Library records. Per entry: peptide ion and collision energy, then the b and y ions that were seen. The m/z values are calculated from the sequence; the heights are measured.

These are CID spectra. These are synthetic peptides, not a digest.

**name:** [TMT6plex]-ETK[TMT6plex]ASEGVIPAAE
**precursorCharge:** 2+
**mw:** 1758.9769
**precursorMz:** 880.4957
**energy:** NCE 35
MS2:
m/z 1373.804 i 3701 assignment b9;
m/z 1260.720 i 900 assignment b8;
m/z 1161.652 i 100 assignment b7;
m/z 1104.630 i 400 assignment b6;
m/z 975.588 i 200 assignment b5;
m/z 817.518 i 200 assignment b3;
m/z 806.969 i 2000 assignment b12++;
m/z 771.451 i 2200 assignment b11++;
m/z 735.932 i 300 assignment b10++;
m/z 687.406 i 10000 assignment b9++;
m/z 630.864 i 3701 assignment b8++;
m/z 581.329 i 1200 assignment b7++;
m/z 552.819 i 500 assignment b6++;
m/z 500.271 i 200 assignment y5;
m/z 387.187 i 1300 assignment y4

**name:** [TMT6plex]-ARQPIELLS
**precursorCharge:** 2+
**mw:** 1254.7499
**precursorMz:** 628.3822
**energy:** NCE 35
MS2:
m/z 1037.630 i 1200 assignment b7;
m/z 955.557 i 100 assignment y8;
m/z 924.546 i 800 assignment b6;
m/z 795.504 i 300 assignment b5;
m/z 671.397 i 200 assignment y6;
m/z 585.367 i 800 assignment b3;
m/z 575.861 i 8198 assignment b8++;
m/z 574.345 i 100 assignment y5;
m/z 519.319 i 10000 assignment b7++;
m/z 462.777 i 5601 assignment b6++;
m/z 457.308 i 300 assignment b2;
m/z 398.256 i 400 assignment b5++;
m/z 341.714 i 100 assignment b4++;
m/z 301.207 i 200 assignment b1;
m/z 219.134 i 200 assignment y2

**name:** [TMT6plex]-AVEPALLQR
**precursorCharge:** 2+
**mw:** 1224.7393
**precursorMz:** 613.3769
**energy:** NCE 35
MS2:
m/z 1051.635 i 1500 assignment b8;
m/z 925.547 i 2600 assignment y8;
m/z 923.576 i 2200 assignment b7;
m/z 826.478 i 1801 assignment y7;
m/z 810.492 i 3301 assignment b6;
m/z 697.408 i 10000 assignment b5;
m/z 626.371 i 100 assignment b4;
m/z 529.346 i 6899 assignment y4;
m/z 416.262 i 200 assignment y3;
m/z 400.276 i 1700 assignment b2;
m/z 349.221 i 100 assignment y6++;
m/z 303.178 i 100 assignment y2;
m/z 301.207 i 2100 assignment b1;
m/z 175.119 i 200 assignment y1

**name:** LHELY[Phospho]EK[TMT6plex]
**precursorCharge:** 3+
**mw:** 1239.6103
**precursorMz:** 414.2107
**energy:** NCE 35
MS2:
m/z 736.307 i 2900 assignment b5;
m/z 564.270 i 100 assignment y6++;
m/z 505.318 i 5801 assignment y2;
m/z 495.741 i 400 assignment y5++;
m/z 493.277 i 7002 assignment b4;
m/z 433.178 i 4500 assignment b6++;
m/z 431.220 i 100 assignment y4++;
m/z 380.193 i 900 assignment b3;
m/z 376.276 i 10000 assignment y1;
m/z 374.678 i 2700 assignment y3++;
m/z 368.657 i 7998 assignment b5++;
m/z 253.163 i 900 assignment y2++;
m/z 251.150 i 700 assignment b2

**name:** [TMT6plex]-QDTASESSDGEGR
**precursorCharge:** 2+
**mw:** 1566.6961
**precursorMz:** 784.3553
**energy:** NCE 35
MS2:
m/z 1393.592 i 400 assignment b12;
m/z 1336.570 i 1899 assignment b11;
m/z 1210.482 i 1400 assignment y12;
m/z 1207.528 i 300 assignment b10;
m/z 1150.506 i 10000 assignment b9;
m/z 1095.455 i 5000 assignment y11;
m/z 1035.479 i 300 assignment b8;
m/z 994.407 i 900 assignment y10;
m/z 948.447 i 700 assignment b7;
m/z 923.370 i 1200 assignment y9;
m/z 861.415 i 2400 assignment b6;
m/z 836.338 i 300 assignment y8;
m/z 732.373 i 1100 assignment b5;
m/z 707.295 i 2700 assignment y7;
m/z 645.341 i 1400 assignment b4;
m/z 620.263 i 300 assignment y6;
m/z 574.303 i 900 assignment b3;
m/z 533.231 i 200 assignment y5;
m/z 473.256 i 5098 assignment b2;
m/z 418.204 i 7500 assignment y4;
m/z 358.229 i 1100 assignment b1;
m/z 232.140 i 1200 assignment y2

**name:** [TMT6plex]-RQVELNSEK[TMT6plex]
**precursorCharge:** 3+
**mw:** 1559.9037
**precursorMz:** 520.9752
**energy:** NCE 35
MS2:
m/z 1185.642 i 263 assignment b8;
m/z 1047.588 i 263 assignment y7;
m/z 969.568 i 526 assignment b6;
m/z 948.520 i 395 assignment y6;
m/z 855.525 i 789 assignment b5;
m/z 819.477 i 2500 assignment y5;
m/z 742.441 i 1710 assignment b4;
m/z 706.393 i 5132 assignment y4;
m/z 613.398 i 789 assignment b3;
m/z 593.325 i 5791 assignment b8++;
m/z 592.350 i 8291 assignment y3;
m/z 588.327 i 658 assignment y8++;
m/z 528.804 i 1448 assignment b7++;
m/z 514.330 i 395 assignment b2;
m/z 505.318 i 8291 assignment y2;
m/z 485.288 i 10000 assignment b6++;
m/z 474.764 i 1053 assignment y6++;
m/z 428.266 i 3027 assignment b5++;
m/z 410.242 i 395 assignment y5++;
m/z 386.271 i 1184 assignment b1;
m/z 376.276 i 7896 assignment y1;
m/z 371.724 i 9868 assignment b4++;
m/z 353.700 i 263 assignment y4++;
m/z 307.203 i 921 assignment b3++;
m/z 296.679 i 263 assignment y3++;
m/z 257.669 i 921 assignment b2++;
m/z 253.163 i 132 assignment y2++;
m/z 193.639 i 395 assignment b1++;
m/z 188.642 i 263 assignment y1++

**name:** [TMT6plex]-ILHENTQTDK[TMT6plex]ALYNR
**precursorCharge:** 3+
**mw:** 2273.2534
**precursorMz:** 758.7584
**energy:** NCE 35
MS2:
m/z 1552.828 i 200 assignment y11;
m/z 1438.785 i 100 assignment y10;
m/z 1337.737 i 200 assignment y9;
m/z 1281.664 i 3301 assignment b9;
m/z 1209.679 i 400 assignment y8;
m/z 1166.637 i 100 assignment b8;
m/z 1108.631 i 400 assignment y7;
m/z 1065.589 i 400 assignment b7;
m/z 1050.578 i 6299 assignment b14++;
m/z 993.604 i 2700 assignment y6;
m/z 966.510 i 7700 assignment y14++;
m/z 937.530 i 400 assignment b6;
m/z 912.025 i 2000 assignment b12++;
m/z 909.968 i 5698 assignment y13++;
m/z 855.483 i 2100 assignment b11++;
m/z 841.439 i 1600 assignment y12++;
m/z 836.483 i 1200 assignment b5;
m/z 819.964 i 1200 assignment b10++;
m/z 776.918 i 3301 assignment y11++;
m/z 722.440 i 2200 assignment b4;
m/z 719.896 i 800 assignment y10++;
m/z 669.372 i 700 assignment y9++;
m/z 641.335 i 500 assignment b9++;
m/z 636.346 i 900 assignment y5;
m/z 605.343 i 600 assignment y8++;
m/z 593.397 i 1801 assignment b3;
m/z 583.822 i 200 assignment b8++;
m/z 565.309 i 1400 assignment y4;
m/z 554.819 i 600 assignment y7++;
m/z 533.298 i 500 assignment b7++;
m/z 497.306 i 10000 assignment y6++;
m/z 469.269 i 200 assignment b6++;
m/z 456.338 i 2300 assignment b2;
m/z 452.225 i 800 assignment y3;
m/z 418.745 i 700 assignment b5++;
m/z 361.724 i 300 assignment b4++;
m/z 343.254 i 2400 assignment b1;
m/z 297.202 i 200 assignment b3++;
m/z 289.162 i 200 assignment y2;
m/z 283.158 i 100 assignment y4++

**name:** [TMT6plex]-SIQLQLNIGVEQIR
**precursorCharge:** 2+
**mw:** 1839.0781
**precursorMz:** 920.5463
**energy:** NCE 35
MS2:
m/z 1665.974 i 1632 assignment b13;
m/z 1552.890 i 612 assignment b12;
m/z 1523.890 i 1632 assignment y13;
m/z 1424.831 i 1428 assignment b11;
m/z 1410.806 i 3469 assignment y12;
m/z 1295.788 i 1632 assignment b10;
m/z 1282.748 i 4490 assignment y11;
m/z 1196.720 i 1428 assignment b9;
m/z 1169.664 i 3877 assignment y10;
m/z 1139.699 i 3877 assignment b8;
m/z 1041.605 i 4695 assignment y9;
m/z 1026.615 i 4285 assignment b7;
m/z 928.521 i 2856 assignment y8;
m/z 912.572 i 2245 assignment b6;
m/z 814.478 i 2449 assignment y7;
m/z 799.488 i 7349 assignment b5;
m/z 701.394 i 5103 assignment y6;
m/z 671.429 i 3877 assignment b4;
m/z 644.373 i 816 assignment y5;
m/z 558.345 i 10000 assignment b3;
m/z 545.304 i 1021 assignment y4;
m/z 430.286 i 2449 assignment b2;
m/z 416.262 i 1632 assignment y3;
m/z 317.202 i 1837 assignment b1